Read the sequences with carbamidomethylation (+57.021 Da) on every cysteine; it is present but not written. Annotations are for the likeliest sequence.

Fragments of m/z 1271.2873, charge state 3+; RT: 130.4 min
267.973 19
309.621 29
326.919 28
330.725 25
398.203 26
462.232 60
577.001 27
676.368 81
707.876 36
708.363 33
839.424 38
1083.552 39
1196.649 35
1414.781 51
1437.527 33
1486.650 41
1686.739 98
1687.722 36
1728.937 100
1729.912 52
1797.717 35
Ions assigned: 398.203 (int(PTAQ)) | 462.232 (y4) | 676.368 (y6) | 707.876 (b13^2) | 839.424 (y7) | 1083.552 (b10) | 1196.649 (b11) | 1486.650 (y13) | 1686.739 (y15) | 1728.937 (b16)
Match: AMASINERPIIFALSNPTAQAECTAEDAYTLTEGR, probability 90%
Theoretical neutral mass: 3810.8193 Da | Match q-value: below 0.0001 | Taxon: Mus musculus

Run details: The biological source of the sample is Mus musculus. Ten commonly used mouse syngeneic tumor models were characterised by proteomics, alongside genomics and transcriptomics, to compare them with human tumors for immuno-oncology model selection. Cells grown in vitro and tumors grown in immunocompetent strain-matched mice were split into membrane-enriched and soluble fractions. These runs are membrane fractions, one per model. Experimental condition: strain: EL4; tumor type: T cell lymphoma; extract: membrane-enriched fraction. The digestion used trypsin. Spectra were acquired by HCD fragmentation; the instrument was Q Exactive.